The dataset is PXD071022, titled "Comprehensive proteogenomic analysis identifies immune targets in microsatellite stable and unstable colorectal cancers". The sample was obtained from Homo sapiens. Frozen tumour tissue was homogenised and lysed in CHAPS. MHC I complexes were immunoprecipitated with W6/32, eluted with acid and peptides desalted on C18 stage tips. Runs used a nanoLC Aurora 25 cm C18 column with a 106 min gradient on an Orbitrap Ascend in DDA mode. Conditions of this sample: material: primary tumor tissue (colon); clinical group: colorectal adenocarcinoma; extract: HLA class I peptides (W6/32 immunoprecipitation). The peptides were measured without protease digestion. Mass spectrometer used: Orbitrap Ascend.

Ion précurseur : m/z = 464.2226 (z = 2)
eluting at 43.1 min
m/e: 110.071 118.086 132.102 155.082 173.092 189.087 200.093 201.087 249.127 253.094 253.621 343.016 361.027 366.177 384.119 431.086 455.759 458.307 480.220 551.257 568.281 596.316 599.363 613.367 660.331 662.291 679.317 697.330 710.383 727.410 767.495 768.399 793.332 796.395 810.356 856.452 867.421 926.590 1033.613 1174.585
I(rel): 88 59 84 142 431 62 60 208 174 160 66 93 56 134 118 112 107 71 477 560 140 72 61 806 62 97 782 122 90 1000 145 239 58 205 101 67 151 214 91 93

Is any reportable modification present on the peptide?
None.

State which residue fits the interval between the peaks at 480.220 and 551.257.
The spacing comes out at 71.037. That corresponds to alanine (A), residue mass 71.037.

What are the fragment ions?
118.09 -> y1 +V | 249.13 -> y2 +M | 253.09 -> b2 +HD | 366.18 -> b3 +I | 480.22 -> b4 +N | 551.26 -> b5 +A | 679.32 -> b6 +Q | 810.36 -> b7 +M | 662.29 -> b6-NH3 | 793.33 -> b7-NH3 | 110.07 -> immonium H

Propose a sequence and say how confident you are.
HDINAQMV
Assignment confidence: almost certain, 99%
Next best: n/a

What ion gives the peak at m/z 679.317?
The m/z 679.317 peak is b6, meaning the first 6 residues (HDINAQ), charge 1+.

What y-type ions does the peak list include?
y1 and y2.

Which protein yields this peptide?
AP-2 complex subunit beta (AP2B1, P63010), residues 149 to 156.